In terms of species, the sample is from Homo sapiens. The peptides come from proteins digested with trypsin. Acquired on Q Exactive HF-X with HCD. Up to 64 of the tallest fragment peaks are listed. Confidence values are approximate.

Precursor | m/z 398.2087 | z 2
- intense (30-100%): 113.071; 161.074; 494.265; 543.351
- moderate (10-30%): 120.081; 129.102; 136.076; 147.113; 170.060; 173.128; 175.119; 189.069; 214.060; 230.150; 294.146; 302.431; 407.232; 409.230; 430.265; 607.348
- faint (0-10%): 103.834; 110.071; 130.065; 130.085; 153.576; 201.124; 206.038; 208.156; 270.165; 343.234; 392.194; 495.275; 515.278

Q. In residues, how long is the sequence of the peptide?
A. 7 amino acid residues.

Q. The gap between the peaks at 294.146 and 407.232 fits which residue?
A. Observed difference: 113.086. Matching residue: leucine or isoleucine (L/I). Residue mass: 113.084.

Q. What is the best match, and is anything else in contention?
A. GMISLM(+15.99)K
Probability: 0.99

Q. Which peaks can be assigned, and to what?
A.
147.11 y1 +K
294.15 y2 +M(+15.99)
407.23 y3 +L
494.27 y4 +S
607.35 y5 +I
189.07 b2 +GM
129.10 y1-H2O
130.09 y1-NH3
230.15 y2-CH4SO
343.23 y3-CH4SO
430.27 y4-CH4SO
543.35 y5-CH4SO
161.07 a2

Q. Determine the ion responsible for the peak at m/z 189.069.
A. The ion at m/z 189.069 is b2, corresponding to the first 2 residues (GM), charge 1+.

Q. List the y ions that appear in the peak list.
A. y1, y2, y3, y4 and y5.

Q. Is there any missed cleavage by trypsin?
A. No site was missed.